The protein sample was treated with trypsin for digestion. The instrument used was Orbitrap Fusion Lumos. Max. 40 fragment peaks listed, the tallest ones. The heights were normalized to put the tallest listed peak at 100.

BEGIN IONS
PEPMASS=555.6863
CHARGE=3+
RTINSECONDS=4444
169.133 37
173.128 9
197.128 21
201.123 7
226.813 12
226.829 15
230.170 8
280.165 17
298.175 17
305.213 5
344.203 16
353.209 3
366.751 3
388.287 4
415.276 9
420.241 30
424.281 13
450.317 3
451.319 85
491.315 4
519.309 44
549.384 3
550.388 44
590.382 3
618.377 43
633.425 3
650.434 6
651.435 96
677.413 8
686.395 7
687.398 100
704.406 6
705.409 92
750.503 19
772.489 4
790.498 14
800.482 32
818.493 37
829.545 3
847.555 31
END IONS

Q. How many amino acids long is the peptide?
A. Length: 10 residues.

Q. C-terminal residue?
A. Residue: lysine (K).

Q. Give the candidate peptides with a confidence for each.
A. [TMTpro]-DVVSIPVTVK[TMTpro], very high, 99%

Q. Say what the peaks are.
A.
internal PV-CO: 169.133
internal SI-CO: 173.128
internal PV: 197.128
internal SI: 201.123
internal SIP-H2O: 280.165
internal SIP: 298.175
whole tag: 305.213
y4-H2O++: 366.751
y5-H2O++: 415.276
b1: 420.241
y5++: 424.281
y1: 451.319
a2: 491.315
b2: 519.309
y2: 550.388
a3: 590.382
b3: 618.377
y3-H2O: 633.425
y3: 651.435
a4: 677.413
b4-H2O: 687.398
b4: 705.409
y4: 750.503
a5: 790.498
b5-H2O: 800.482
b5: 818.493
y5-H2O: 829.545
y5: 847.555

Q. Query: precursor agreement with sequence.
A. Theoretical m/z 555.6863; mass error +0.1 ppm.

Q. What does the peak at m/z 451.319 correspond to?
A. At m/z 451.319 the ion is y1, which denotes the last residue (K), charge 1+.

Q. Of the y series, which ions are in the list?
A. y1, y2, y3, y4 and y5.